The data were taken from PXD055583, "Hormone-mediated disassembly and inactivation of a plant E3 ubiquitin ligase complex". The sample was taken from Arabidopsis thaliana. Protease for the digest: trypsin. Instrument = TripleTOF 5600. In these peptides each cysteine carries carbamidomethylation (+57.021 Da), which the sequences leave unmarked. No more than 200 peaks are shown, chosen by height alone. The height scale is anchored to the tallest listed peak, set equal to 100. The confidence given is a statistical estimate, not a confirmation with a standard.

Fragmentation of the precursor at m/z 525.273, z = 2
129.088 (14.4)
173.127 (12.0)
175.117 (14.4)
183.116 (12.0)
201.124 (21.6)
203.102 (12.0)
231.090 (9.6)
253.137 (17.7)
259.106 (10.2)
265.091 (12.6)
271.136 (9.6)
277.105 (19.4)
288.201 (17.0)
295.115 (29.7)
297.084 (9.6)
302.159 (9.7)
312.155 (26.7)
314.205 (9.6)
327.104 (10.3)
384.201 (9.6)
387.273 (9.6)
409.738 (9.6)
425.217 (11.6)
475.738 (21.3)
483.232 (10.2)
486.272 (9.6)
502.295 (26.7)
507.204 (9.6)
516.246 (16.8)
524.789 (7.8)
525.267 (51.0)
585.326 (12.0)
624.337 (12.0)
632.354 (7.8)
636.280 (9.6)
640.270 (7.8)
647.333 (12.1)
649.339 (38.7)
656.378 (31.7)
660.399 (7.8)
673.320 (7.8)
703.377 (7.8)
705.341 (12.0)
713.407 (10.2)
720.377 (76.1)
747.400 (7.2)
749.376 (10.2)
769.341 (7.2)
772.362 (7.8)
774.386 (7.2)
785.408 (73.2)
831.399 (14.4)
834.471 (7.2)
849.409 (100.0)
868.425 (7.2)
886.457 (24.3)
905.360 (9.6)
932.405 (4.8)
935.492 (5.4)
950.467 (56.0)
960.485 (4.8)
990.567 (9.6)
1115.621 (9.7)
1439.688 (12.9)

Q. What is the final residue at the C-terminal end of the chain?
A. Residue: arginine (R).

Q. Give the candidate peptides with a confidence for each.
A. VTEAM[Oxidation]DVLR
How sure: 99%

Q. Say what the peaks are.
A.
175.12: y(1)
288.20: y(2)
387.27: y(3)
502.30: y(4)
649.34: y(5)
720.38: y(6)
849.41: y(7)
425.22: y(7)²⁺
950.47: y(8)
475.74: y(8)²⁺
201.12: b(2)
656.38: y(6)-CH4SO
831.40: y(7)-H2O
183.12: b(2)-H2O
312.16: b(3)-H2O
173.13: a(2)

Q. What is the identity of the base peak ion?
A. That's y(7) at m/z 849.409, in other words the last 7 residues (EAMDVLR), charge 1+.

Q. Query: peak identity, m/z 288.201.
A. The peak at m/z 288.201 comes from y(2), that is, the last 2 residues (LR), charge 1+.

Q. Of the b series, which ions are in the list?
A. b2.